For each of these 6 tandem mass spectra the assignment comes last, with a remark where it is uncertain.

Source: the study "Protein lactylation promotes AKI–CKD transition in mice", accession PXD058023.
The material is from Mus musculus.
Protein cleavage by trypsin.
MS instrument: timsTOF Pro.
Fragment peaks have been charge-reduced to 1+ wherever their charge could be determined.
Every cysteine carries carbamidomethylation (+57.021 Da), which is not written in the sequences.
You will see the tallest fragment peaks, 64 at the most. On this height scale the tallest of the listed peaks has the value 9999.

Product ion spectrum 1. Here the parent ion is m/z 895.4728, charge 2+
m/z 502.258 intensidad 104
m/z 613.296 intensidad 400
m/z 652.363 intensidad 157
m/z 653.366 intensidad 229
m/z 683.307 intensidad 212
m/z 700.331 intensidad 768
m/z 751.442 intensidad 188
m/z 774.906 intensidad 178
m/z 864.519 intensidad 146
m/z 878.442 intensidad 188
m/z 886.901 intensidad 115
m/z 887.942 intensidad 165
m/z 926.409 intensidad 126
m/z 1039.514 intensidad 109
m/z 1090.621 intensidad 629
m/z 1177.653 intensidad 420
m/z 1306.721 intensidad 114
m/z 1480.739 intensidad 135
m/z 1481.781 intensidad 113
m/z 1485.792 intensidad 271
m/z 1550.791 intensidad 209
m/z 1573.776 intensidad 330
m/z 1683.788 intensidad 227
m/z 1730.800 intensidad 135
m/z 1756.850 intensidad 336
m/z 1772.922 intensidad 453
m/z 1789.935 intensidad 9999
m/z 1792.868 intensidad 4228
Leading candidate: LQENQSPELVQK(hib)YK
ID confidence: 0.70
Other contenders: LQENQSPELVQKYK(hib) (confidence 0.10); anything else (confidence 0.20)
The doubt is over which residue is modified.
Annotated peaks under the best match:
m/z 502.258 intensidad 104 n/a
m/z 613.296 intensidad 400 b5
m/z 652.363 intensidad 157 y4
m/z 653.366 intensidad 229 y10^2+
m/z 683.307 intensidad 212 b6-17
m/z 700.331 intensidad 768 b6
m/z 751.442 intensidad 188 y5
m/z 774.906 intensidad 178 y12^2+
m/z 864.519 intensidad 146 y6
m/z 878.442 intensidad 188 n/a
m/z 886.901 intensidad 115 n/a
m/z 887.942 intensidad 165 n/a
m/z 926.409 intensidad 126 b8
m/z 1039.514 intensidad 109 b9
m/z 1090.621 intensidad 629 y8
m/z 1177.653 intensidad 420 y9
m/z 1306.721 intensidad 114 n/a
m/z 1480.739 intensidad 135 b12
m/z 1481.781 intensidad 113 n/a
m/z 1485.792 intensidad 271 n/a
m/z 1550.791 intensidad 209 n/a
m/z 1573.776 intensidad 330 n/a
m/z 1683.788 intensidad 227 n/a
m/z 1730.800 intensidad 135 n/a
m/z 1756.850 intensidad 336 n/a
m/z 1772.922 intensidad 453 n/a
m/z 1789.935 intensidad 9999 p
m/z 1792.868 intensidad 4228 n/a

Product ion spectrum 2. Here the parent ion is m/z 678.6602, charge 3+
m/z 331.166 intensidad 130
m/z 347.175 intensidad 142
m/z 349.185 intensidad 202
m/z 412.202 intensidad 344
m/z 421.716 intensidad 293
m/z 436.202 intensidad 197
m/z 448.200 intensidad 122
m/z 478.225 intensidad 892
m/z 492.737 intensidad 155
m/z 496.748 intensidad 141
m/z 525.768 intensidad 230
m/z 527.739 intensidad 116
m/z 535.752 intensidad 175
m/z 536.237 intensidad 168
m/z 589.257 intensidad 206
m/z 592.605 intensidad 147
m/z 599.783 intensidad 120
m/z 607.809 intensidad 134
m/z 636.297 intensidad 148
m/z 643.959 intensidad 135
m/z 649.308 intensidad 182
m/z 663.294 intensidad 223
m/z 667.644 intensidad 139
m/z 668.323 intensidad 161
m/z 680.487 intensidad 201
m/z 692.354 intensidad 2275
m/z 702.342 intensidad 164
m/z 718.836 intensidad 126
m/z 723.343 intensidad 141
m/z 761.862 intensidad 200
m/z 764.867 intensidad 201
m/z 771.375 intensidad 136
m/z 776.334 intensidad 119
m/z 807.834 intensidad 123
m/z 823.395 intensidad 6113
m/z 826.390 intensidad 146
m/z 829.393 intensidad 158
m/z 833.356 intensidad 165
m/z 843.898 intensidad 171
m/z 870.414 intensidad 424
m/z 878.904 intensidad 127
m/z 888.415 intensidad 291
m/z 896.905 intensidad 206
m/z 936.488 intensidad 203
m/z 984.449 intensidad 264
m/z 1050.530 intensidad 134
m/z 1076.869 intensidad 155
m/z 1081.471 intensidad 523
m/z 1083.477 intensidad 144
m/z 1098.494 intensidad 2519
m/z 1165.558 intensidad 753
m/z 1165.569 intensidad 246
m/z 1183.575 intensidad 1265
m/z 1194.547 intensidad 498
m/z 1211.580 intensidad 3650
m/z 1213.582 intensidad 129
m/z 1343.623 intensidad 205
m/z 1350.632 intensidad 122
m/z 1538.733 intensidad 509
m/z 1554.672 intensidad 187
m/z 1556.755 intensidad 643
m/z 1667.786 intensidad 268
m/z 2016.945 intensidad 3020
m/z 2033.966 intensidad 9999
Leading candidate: LQHENTFNNIMK(hib)ESSR
ID confidence: 0.90
Annotated peaks:
m/z 331.166 intensidad 130 y3-18
m/z 347.175 intensidad 142 n/a
m/z 349.185 intensidad 202 y3
m/z 412.202 intensidad 344 y6^2+
m/z 421.716 intensidad 293 n/a
m/z 436.202 intensidad 197 n/a
m/z 448.200 intensidad 122 n/a
m/z 478.225 intensidad 892 y4
m/z 492.737 intensidad 155 b8^2+
m/z 496.748 intensidad 141 n/a
m/z 525.768 intensidad 230 y8^2+
m/z 527.739 intensidad 116 n/a
m/z 535.752 intensidad 175 n/a
m/z 536.237 intensidad 168 n/a
m/z 589.257 intensidad 206 n/a
m/z 592.605 intensidad 147 n/a
m/z 599.783 intensidad 120 n/a
m/z 607.809 intensidad 134 n/a
m/z 636.297 intensidad 148 n/a
m/z 643.959 intensidad 135 n/a
m/z 649.308 intensidad 182 n/a
m/z 663.294 intensidad 223 b11-17^2+
m/z 667.644 intensidad 139 n/a
m/z 668.323 intensidad 161 n/a
m/z 680.487 intensidad 201 n/a
m/z 692.354 intensidad 2275 y5
m/z 702.342 intensidad 164 n/a
m/z 718.836 intensidad 126 n/a
m/z 723.343 intensidad 141 b6
m/z 761.862 intensidad 200 n/a
m/z 764.867 intensidad 201 n/a
m/z 771.375 intensidad 136 n/a
m/z 776.334 intensidad 119 n/a
m/z 807.834 intensidad 123 n/a
m/z 823.395 intensidad 6113 y6
m/z 826.390 intensidad 146 n/a
m/z 829.393 intensidad 158 n/a
m/z 833.356 intensidad 165 n/a
m/z 843.898 intensidad 171 n/a
m/z 870.414 intensidad 424 b7
m/z 878.904 intensidad 127 n/a
m/z 888.415 intensidad 291 y14-17^2+
m/z 896.905 intensidad 206 y14^2+
m/z 936.488 intensidad 203 y7
m/z 984.449 intensidad 264 b8
m/z 1050.530 intensidad 134 y8
m/z 1076.869 intensidad 155 n/a
m/z 1081.471 intensidad 523 b9-17
m/z 1083.477 intensidad 144 n/a
m/z 1098.494 intensidad 2519 b9
m/z 1165.558 intensidad 753 n/a
m/z 1165.569 intensidad 246 n/a
m/z 1183.575 intensidad 1265 n/a
m/z 1194.547 intensidad 498 b10-17
m/z 1211.580 intensidad 3650 b10
m/z 1213.582 intensidad 129 n/a
m/z 1343.623 intensidad 205 n/a
m/z 1350.632 intensidad 122 n/a
m/z 1538.733 intensidad 509 b12-18
m/z 1554.672 intensidad 187 n/a
m/z 1556.755 intensidad 643 b12
m/z 1667.786 intensidad 268 b13-18
m/z 2016.945 intensidad 3020 n/a
m/z 2033.966 intensidad 9999 p

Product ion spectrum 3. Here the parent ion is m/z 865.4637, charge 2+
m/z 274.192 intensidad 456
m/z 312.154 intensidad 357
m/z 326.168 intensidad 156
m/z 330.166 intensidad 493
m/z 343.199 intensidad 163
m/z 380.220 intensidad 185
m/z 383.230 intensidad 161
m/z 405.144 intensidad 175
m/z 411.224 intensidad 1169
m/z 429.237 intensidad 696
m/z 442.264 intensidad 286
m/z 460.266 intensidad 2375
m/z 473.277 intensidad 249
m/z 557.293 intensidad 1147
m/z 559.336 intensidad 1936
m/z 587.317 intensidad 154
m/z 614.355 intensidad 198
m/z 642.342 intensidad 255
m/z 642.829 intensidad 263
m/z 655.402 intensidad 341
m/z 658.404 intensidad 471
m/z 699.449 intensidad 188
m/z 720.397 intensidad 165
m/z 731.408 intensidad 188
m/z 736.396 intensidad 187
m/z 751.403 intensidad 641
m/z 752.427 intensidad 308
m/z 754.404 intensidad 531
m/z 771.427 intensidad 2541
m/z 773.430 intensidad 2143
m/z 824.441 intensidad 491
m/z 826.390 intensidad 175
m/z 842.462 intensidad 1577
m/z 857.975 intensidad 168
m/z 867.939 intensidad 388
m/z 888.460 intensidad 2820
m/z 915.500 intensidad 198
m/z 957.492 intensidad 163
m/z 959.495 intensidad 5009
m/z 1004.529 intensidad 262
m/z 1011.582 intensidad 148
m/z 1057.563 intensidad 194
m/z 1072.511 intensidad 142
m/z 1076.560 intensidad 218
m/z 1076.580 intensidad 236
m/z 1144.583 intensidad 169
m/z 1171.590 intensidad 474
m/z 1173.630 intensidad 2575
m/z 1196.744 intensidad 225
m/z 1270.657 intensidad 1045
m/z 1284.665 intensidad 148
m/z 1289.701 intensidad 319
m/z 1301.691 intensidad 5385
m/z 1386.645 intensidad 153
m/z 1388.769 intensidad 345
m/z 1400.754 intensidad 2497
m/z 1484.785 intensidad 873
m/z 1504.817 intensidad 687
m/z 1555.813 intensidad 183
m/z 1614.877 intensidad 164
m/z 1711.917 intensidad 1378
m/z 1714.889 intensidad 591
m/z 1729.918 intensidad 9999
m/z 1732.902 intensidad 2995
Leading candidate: DLTVQK(hib)ADDVVWVR
ID confidence: 0.90
Annotated peaks:
m/z 274.192 intensidad 456 y2
m/z 312.154 intensidad 357 b3-18
m/z 326.168 intensidad 156 n/a
m/z 330.166 intensidad 493 b3
m/z 343.199 intensidad 163 int QK(hib)
m/z 380.220 intensidad 185 n/a
m/z 383.230 intensidad 161 n/a
m/z 405.144 intensidad 175 n/a
m/z 411.224 intensidad 1169 b4-18
m/z 429.237 intensidad 696 b4
m/z 442.264 intensidad 286 int VQK(hib)
m/z 460.266 intensidad 2375 y3
m/z 473.277 intensidad 249 n/a
m/z 557.293 intensidad 1147 b5
m/z 559.336 intensidad 1936 y4
m/z 587.317 intensidad 154 y9^2+
m/z 614.355 intensidad 198 n/a
m/z 642.342 intensidad 255 y10-18^2+
m/z 642.829 intensidad 263 y10-17^2+
m/z 655.402 intensidad 341 n/a
m/z 658.404 intensidad 471 y5
m/z 699.449 intensidad 188 n/a
m/z 720.397 intensidad 165 n/a
m/z 731.408 intensidad 188 n/a
m/z 736.396 intensidad 187 n/a
m/z 751.403 intensidad 641 y12^2+
m/z 752.427 intensidad 308 n/a
m/z 754.404 intensidad 531 b6-17
m/z 771.427 intensidad 2541 b6
m/z 773.430 intensidad 2143 y6
m/z 824.441 intensidad 491 b7-18
m/z 826.390 intensidad 175 n/a
m/z 842.462 intensidad 1577 b7
m/z 857.975 intensidad 168 n/a
m/z 867.939 intensidad 388 n/a
m/z 888.460 intensidad 2820 y7
m/z 915.500 intensidad 198 n/a
m/z 957.492 intensidad 163 b8
m/z 959.495 intensidad 5009 y8
m/z 1004.529 intensidad 262 n/a
m/z 1011.582 intensidad 148 n/a
m/z 1057.563 intensidad 194 n/a
m/z 1072.511 intensidad 142 b9
m/z 1076.560 intensidad 218 n/a
m/z 1076.580 intensidad 236 n/a
m/z 1144.583 intensidad 169 n/a
m/z 1171.590 intensidad 474 b10
m/z 1173.630 intensidad 2575 y9
m/z 1196.744 intensidad 225 n/a
m/z 1270.657 intensidad 1045 b11
m/z 1284.665 intensidad 148 y10-17
m/z 1289.701 intensidad 319 n/a
m/z 1301.691 intensidad 5385 y10
m/z 1386.645 intensidad 153 n/a
m/z 1388.769 intensidad 345 n/a
m/z 1400.754 intensidad 2497 y11
m/z 1484.785 intensidad 873 y12-17
m/z 1504.817 intensidad 687 n/a
m/z 1555.813 intensidad 183 b13
m/z 1614.877 intensidad 164 y13
m/z 1711.917 intensidad 1378 n/a
m/z 1714.889 intensidad 591 n/a
m/z 1729.918 intensidad 9999 p
m/z 1732.902 intensidad 2995 n/a

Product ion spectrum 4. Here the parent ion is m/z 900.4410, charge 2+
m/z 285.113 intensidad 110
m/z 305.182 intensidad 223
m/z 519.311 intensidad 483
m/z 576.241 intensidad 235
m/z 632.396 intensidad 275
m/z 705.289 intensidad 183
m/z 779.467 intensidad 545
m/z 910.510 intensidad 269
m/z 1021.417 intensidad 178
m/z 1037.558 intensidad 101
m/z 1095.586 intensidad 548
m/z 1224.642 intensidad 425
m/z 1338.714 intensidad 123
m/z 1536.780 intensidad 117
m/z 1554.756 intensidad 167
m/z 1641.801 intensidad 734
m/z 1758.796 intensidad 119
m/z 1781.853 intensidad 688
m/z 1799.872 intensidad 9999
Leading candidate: SASGCLEGQMFLK(hib)TGK
ID confidence: 0.90
Annotated peaks:
m/z 285.113 intensidad 110 n/a
m/z 305.182 intensidad 223 y3
m/z 519.311 intensidad 483 y4
m/z 576.241 intensidad 235 b6
m/z 632.396 intensidad 275 y5
m/z 705.289 intensidad 183 b7
m/z 779.467 intensidad 545 y6
m/z 910.510 intensidad 269 y7
m/z 1021.417 intensidad 178 b10
m/z 1037.558 intensidad 101 n/a
m/z 1095.586 intensidad 548 y9
m/z 1224.642 intensidad 425 y10
m/z 1338.714 intensidad 123 n/a
m/z 1536.780 intensidad 117 y13-18
m/z 1554.756 intensidad 167 y13
m/z 1641.801 intensidad 734 y14
m/z 1758.796 intensidad 119 n/a
m/z 1781.853 intensidad 688 n/a
m/z 1799.872 intensidad 9999 p

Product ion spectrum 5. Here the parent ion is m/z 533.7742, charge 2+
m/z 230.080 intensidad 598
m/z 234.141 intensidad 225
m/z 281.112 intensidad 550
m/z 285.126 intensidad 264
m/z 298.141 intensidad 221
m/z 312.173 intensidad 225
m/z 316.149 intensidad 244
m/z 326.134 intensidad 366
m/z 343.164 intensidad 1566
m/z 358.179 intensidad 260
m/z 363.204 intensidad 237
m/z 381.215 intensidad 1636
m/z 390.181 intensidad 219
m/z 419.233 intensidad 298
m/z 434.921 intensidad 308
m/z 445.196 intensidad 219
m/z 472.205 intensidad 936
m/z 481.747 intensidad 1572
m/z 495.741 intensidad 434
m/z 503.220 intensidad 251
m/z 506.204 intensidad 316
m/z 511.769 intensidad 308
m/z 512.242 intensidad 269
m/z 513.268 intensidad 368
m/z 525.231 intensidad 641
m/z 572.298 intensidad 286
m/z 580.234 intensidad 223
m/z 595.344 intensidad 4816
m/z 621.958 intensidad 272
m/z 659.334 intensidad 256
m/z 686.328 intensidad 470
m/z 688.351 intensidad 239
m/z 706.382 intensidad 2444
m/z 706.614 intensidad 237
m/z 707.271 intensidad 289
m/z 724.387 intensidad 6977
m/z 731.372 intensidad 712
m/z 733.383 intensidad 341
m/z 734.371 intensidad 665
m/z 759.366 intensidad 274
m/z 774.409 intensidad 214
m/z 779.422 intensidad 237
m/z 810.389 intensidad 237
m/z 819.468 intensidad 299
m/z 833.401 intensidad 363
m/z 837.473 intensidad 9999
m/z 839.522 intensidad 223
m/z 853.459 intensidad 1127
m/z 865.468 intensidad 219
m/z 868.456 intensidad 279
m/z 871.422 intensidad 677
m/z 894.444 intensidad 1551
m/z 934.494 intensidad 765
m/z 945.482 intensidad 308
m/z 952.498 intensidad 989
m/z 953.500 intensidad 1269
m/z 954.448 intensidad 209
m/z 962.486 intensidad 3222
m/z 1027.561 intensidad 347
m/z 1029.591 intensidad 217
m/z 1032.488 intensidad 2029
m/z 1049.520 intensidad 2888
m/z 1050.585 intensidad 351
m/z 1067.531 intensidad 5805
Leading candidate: NDLEK(hib)FSK
ID confidence: 0.90
Annotated peaks:
m/z 230.080 intensidad 598 b2
m/z 234.141 intensidad 225 y2
m/z 281.112 intensidad 550 n/a
m/z 285.126 intensidad 264 n/a
m/z 298.141 intensidad 221 n/a
m/z 312.173 intensidad 225 n/a
m/z 316.149 intensidad 244 n/a
m/z 326.134 intensidad 366 b3-17
m/z 343.164 intensidad 1566 b3
m/z 358.179 intensidad 260 n/a
m/z 363.204 intensidad 237 y3-18
m/z 381.215 intensidad 1636 y3
m/z 390.181 intensidad 219 n/a
m/z 419.233 intensidad 298 y6^2+
m/z 434.921 intensidad 308 n/a
m/z 445.196 intensidad 219 n/a
m/z 472.205 intensidad 936 b4
m/z 481.747 intensidad 1572 n/a
m/z 495.741 intensidad 434 n/a
m/z 503.220 intensidad 251 n/a
m/z 506.204 intensidad 316 n/a
m/z 511.769 intensidad 308 n/a
m/z 512.242 intensidad 269 n/a
m/z 513.268 intensidad 368 n/a
m/z 525.231 intensidad 641 n/a
m/z 572.298 intensidad 286 n/a
m/z 580.234 intensidad 223 n/a
m/z 595.344 intensidad 4816 y4
m/z 621.958 intensidad 272 n/a
m/z 659.334 intensidad 256 n/a
m/z 686.328 intensidad 470 b5
m/z 688.351 intensidad 239 n/a
m/z 706.382 intensidad 2444 y5-18
m/z 706.614 intensidad 237 n/a
m/z 707.271 intensidad 289 n/a
m/z 724.387 intensidad 6977 y5
m/z 731.372 intensidad 712 n/a
m/z 733.383 intensidad 341 n/a
m/z 734.371 intensidad 665 n/a
m/z 759.366 intensidad 274 n/a
m/z 774.409 intensidad 214 n/a
m/z 779.422 intensidad 237 n/a
m/z 810.389 intensidad 237 n/a
m/z 819.468 intensidad 299 y6-18
m/z 833.401 intensidad 363 b6
m/z 837.473 intensidad 9999 y6
m/z 839.522 intensidad 223 n/a
m/z 853.459 intensidad 1127 n/a
m/z 865.468 intensidad 219 n/a
m/z 868.456 intensidad 279 n/a
m/z 871.422 intensidad 677 n/a
m/z 894.444 intensidad 1551 n/a
m/z 934.494 intensidad 765 y7-18
m/z 945.482 intensidad 308 n/a
m/z 952.498 intensidad 989 y7
m/z 953.500 intensidad 1269 n/a
m/z 954.448 intensidad 209 n/a
m/z 962.486 intensidad 3222 n/a
m/z 1027.561 intensidad 347 n/a
m/z 1029.591 intensidad 217 n/a
m/z 1032.488 intensidad 2029 n/a
m/z 1049.520 intensidad 2888 n/a
m/z 1050.585 intensidad 351 n/a
m/z 1067.531 intensidad 5805 n/a

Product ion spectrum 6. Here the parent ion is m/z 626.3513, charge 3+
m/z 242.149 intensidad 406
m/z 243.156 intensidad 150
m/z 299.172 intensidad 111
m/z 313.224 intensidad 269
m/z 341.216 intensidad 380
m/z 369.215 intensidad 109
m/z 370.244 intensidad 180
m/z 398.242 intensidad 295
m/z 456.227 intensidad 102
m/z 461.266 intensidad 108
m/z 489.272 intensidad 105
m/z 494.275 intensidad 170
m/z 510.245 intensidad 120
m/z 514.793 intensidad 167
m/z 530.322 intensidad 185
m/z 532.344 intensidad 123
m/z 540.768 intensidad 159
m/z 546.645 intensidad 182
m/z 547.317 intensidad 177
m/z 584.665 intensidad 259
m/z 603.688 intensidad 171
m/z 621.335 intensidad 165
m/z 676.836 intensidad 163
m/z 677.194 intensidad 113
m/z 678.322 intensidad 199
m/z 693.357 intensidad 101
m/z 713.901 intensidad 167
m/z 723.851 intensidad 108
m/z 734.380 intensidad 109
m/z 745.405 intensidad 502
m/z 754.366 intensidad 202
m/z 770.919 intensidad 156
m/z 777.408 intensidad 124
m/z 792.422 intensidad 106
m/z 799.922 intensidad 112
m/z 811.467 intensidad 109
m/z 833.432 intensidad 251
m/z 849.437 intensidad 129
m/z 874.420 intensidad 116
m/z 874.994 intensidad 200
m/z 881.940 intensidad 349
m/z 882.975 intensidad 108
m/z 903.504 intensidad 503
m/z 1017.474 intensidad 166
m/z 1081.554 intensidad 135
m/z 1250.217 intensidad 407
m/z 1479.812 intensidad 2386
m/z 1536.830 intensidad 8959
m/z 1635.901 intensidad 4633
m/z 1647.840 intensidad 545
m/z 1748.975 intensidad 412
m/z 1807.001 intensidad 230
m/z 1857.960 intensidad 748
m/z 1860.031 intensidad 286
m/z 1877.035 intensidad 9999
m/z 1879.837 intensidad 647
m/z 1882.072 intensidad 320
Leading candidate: AGLVGPELHEK(hib)LLSAEK
ID confidence: 0.35
Other contenders: anything else (confidence 0.65)
Annotated peaks:
m/z 242.149 intensidad 406 b3
m/z 243.156 intensidad 150 n/a
m/z 299.172 intensidad 111 n/a
m/z 313.224 intensidad 269 a4
m/z 341.216 intensidad 380 b4
m/z 369.215 intensidad 109 n/a
m/z 370.244 intensidad 180 a5
m/z 398.242 intensidad 295 b5
m/z 456.227 intensidad 102 n/a
m/z 461.266 intensidad 108 n/a
m/z 489.272 intensidad 105 n/a
m/z 494.275 intensidad 170 n/a
m/z 510.245 intensidad 120 n/a
m/z 514.793 intensidad 167 n/a
m/z 530.322 intensidad 185 n/a
m/z 532.344 intensidad 123 n/a
m/z 540.768 intensidad 159 n/a
m/z 546.645 intensidad 182 n/a
m/z 547.317 intensidad 177 y5
m/z 584.665 intensidad 259 n/a
m/z 603.688 intensidad 171 n/a
m/z 621.335 intensidad 165 n/a
m/z 676.836 intensidad 163 n/a
m/z 677.194 intensidad 113 n/a
m/z 678.322 intensidad 199 n/a
m/z 693.357 intensidad 101 n/a
m/z 713.901 intensidad 167 b13-17^2+
m/z 723.851 intensidad 108 n/a
m/z 734.380 intensidad 109 n/a
m/z 745.405 intensidad 502 n/a
m/z 754.366 intensidad 202 n/a
m/z 770.919 intensidad 156 n/a
m/z 777.408 intensidad 124 n/a
m/z 792.422 intensidad 106 n/a
m/z 799.922 intensidad 112 n/a
m/z 811.467 intensidad 109 n/a
m/z 833.432 intensidad 251 n/a
m/z 849.437 intensidad 129 n/a
m/z 874.420 intensidad 116 n/a
m/z 874.994 intensidad 200 y15^2+
m/z 881.940 intensidad 349 n/a
m/z 882.975 intensidad 108 n/a
m/z 903.504 intensidad 503 y16^2+
m/z 1017.474 intensidad 166 n/a
m/z 1081.554 intensidad 135 n/a
m/z 1250.217 intensidad 407 n/a
m/z 1479.812 intensidad 2386 y12
m/z 1536.830 intensidad 8959 y13
m/z 1635.901 intensidad 4633 y14
m/z 1647.840 intensidad 545 n/a
m/z 1748.975 intensidad 412 y15
m/z 1807.001 intensidad 230 n/a
m/z 1857.960 intensidad 748 n/a
m/z 1860.031 intensidad 286 n/a
m/z 1877.035 intensidad 9999 p
m/z 1879.837 intensidad 647 n/a
m/z 1882.072 intensidad 320 n/a